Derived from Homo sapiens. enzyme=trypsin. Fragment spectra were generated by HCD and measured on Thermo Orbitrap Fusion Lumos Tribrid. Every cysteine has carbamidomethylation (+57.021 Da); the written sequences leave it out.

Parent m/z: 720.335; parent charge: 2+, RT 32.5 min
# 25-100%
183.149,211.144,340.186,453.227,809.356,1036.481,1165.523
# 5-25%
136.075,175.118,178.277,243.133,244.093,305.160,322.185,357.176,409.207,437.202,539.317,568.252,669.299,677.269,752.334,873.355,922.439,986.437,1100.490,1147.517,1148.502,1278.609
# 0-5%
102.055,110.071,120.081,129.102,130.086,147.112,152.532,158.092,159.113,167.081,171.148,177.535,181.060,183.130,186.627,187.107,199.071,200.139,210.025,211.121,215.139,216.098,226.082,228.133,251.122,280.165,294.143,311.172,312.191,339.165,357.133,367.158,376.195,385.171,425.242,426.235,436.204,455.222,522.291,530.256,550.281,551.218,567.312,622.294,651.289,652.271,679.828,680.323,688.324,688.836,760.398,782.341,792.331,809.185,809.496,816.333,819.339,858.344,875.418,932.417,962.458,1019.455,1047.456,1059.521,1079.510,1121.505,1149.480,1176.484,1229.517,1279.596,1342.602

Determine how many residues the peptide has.
Its length is 12 residues.

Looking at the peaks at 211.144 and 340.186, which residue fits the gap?
The difference is 129.042, which corresponds to glutamate (E), residue mass 129.043.

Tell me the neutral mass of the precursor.
1438.655 Da, which is the difference m/z − 1.00728 multiplied by 2.

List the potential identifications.
PLENLGM[+15.9949]TDMFR
Confidence: 99%

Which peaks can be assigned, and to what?
102.06	imm(E)
120.08	imm(F)
158.09	y_1-NH3
175.12	y_1
183.15	a_2
200.14	int(NL-CO)
211.14	b_2
215.14	int(LE-CO)
216.10	int(EN-CO)
226.08	int(EN-H2O)
228.13	int(NL)
243.13	int(LE)
244.09	int(EN)
305.16	y_2-NH3
312.19	a_3
322.19	y_2
339.17	int(LEN-H2O)
340.19	b_3
357.18	int(LEN)
436.20	y_3-NH3
437.20	b_4-NH3
453.23	y_3
539.32	a_5
550.28	b_5-NH3
551.22	y_4-NH3
567.31	b_5
568.25	y_4
651.29	y_5-H2O
652.27	y_5-NH3
669.30	y_5
752.33	y_6-CH4SO
809.36	y_7-CH4SO
816.33	y_6
873.36	y_7
922.44	y_8-CH4SO
986.44	y_8
1036.48	y_9-CH4SO
1100.49	y_9
1165.52	y_10-CH4SO
1229.52	y_10
1278.61	y_11-CH4SO
1342.60	y_11

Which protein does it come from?
Plasminogen activator inhibitor 1 (SERPINE1, P05121), residues 312 to 323.